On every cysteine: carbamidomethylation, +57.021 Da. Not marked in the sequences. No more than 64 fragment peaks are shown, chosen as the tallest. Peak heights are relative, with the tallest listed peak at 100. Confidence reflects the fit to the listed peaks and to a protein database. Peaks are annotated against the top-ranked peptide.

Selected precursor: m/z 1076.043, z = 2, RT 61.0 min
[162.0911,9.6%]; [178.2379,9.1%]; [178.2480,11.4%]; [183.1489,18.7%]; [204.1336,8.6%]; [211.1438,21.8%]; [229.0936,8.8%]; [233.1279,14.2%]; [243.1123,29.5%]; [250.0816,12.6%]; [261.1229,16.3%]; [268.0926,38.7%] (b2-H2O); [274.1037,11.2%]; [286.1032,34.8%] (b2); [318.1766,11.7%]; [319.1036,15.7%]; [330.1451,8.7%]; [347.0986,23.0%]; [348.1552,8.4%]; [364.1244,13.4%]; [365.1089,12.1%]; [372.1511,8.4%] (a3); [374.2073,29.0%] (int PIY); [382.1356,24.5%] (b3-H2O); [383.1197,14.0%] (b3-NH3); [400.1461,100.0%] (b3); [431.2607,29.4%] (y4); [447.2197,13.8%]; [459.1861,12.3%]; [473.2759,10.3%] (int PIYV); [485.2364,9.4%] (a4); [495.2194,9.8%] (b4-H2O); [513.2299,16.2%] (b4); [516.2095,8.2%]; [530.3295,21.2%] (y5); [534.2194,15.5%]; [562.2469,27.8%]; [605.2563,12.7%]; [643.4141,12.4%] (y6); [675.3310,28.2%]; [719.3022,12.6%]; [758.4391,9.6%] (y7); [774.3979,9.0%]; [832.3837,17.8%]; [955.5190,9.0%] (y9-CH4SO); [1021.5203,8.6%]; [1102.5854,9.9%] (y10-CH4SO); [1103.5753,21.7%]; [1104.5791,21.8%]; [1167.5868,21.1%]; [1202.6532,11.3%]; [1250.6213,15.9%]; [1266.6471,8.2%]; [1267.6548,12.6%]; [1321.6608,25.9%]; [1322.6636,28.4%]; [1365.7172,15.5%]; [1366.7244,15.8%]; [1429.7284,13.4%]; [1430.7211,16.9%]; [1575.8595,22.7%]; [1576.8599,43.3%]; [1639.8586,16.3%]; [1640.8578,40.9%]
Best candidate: [+42.0106]-ENNLPIYVFNM[+15.9949]DIVGNLK [40%] or anything else [60%]

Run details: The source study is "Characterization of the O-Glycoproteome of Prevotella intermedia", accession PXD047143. The biological source of the sample is Prevotella intermedia ATCC 25611 = DSM 20706. Conditions of this sample: strain: ATCC 25611. The proteins underwent trypsin digestion. The instrument in this experiment was Orbitrap Fusion Lumos; ions were fragmented by HCD.